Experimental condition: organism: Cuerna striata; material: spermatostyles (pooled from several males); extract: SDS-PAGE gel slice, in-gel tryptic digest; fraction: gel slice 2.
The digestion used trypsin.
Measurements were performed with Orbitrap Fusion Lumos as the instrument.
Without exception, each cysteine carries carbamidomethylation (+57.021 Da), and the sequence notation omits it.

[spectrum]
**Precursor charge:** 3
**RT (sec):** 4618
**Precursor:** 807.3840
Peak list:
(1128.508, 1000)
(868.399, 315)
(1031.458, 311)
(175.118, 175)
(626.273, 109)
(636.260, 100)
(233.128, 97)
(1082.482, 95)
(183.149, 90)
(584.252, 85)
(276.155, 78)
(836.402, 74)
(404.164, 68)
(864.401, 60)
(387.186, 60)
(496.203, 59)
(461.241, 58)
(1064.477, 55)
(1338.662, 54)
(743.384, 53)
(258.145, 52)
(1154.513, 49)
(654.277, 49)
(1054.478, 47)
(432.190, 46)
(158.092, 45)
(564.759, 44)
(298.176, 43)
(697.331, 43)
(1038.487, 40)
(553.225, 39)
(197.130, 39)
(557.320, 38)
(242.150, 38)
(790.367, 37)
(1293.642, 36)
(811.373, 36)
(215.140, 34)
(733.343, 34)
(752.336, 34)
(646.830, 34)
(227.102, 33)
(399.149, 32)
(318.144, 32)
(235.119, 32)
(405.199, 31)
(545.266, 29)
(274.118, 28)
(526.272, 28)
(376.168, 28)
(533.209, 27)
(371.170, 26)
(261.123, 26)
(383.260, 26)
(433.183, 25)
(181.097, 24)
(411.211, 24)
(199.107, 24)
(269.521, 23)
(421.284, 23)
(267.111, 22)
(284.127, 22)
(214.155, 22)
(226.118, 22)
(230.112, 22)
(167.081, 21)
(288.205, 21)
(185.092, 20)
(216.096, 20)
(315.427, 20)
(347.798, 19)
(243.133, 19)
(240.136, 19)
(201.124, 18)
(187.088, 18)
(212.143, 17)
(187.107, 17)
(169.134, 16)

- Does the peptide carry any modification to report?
  None.

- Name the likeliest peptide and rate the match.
  YKHPPGEDGTPLPYGNIMYDR (99%)

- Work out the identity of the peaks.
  {"y1-NH3": 158.092, "y1": 175.118, "internal TP-H2O": 181.097, "internal TP": 199.107, "internal PY-CO": 233.128, "internal HP": 235.119, "internal PY": 261.123, "internal PYG": 318.144, "internal PGED": 399.149, "b7++": 405.199, "b3-H2O": 411.211, "internal PPGED": 496.203, "b4": 526.272, "internal PYGNI": 545.266, "internal PPGEDG": 553.225, "y9++": 564.759, "y4": 584.252, "y5": 697.331, "y6": 811.373, "y7": 868.399, "y8": 1031.458, "b10-H2O": 1064.477, "b10": 1082.482, "y9": 1128.508, "y11": 1338.662}

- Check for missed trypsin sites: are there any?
  Cleavage was missed after K2, for a total of 1.

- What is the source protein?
  Radial spoke head protein 3 homolog (g.36743, A0A1B6GCM0, Cuerna arida), residues 47 to 67.

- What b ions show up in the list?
  b4, b7 and b10.